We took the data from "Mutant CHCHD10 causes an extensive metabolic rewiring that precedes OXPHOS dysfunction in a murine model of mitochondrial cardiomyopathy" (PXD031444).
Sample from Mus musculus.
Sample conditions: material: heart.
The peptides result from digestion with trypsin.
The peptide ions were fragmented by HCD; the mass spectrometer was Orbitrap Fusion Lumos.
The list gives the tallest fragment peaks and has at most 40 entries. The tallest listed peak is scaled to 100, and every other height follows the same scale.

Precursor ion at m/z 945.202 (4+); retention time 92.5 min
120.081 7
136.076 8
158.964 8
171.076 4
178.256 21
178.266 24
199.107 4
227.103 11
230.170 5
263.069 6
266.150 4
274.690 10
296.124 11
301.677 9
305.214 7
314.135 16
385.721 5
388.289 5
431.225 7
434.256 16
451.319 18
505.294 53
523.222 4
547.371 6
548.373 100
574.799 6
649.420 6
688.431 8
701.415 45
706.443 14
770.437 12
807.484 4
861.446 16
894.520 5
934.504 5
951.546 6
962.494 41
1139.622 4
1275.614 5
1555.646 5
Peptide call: (tmtpro)-EAPVC(cam)TPESM(ox)SSEDMLFMLYTSGSTGTPK(tmtpro)
Assignment confidence: 0.35
Lower-ranked matches: (tmtpro)-EAPVC(cam)TPESMSSEDMLFM(ox)LYTSGSTGTPK(tmtpro) (0.35); (tmtpro)-EAPVC(cam)TPESMSSEDM(ox)LFMLYTSGSTGTPK(tmtpro) (0.30)
Too few site-determining ions to place the modification firmly.
Neutral mass: 3776.779 Da
Peaks accounted for, taking the likeliest candidate:
| m/z | ion |
|---|---|
| 548.373 | y2 |
| 505.294 | b2 |
| 701.415 | b4 |
| 962.494 | b6 |
| 451.319 | y1 |
| 861.446 | b5 |
| 434.256 | b1 |
| 314.135 | int(PES) |
| 706.443 | y4 |
| 227.103 | int(PE) |
| 296.124 | int(PES-H2O) |
| 274.690 | y2++ |
| 136.076 | imm Y |
| 688.431 | y4-H2O |
| 305.214 | intact tag |
| 120.081 | imm F |
| 649.420 | y3 |
| 951.546 | y7 |
| 934.504 | a6 |
| 894.520 | y6 |
| 1275.614 | b9 |
| 1139.622 | y9 |
| 199.107 | int(TP) |
| 807.484 | y5 |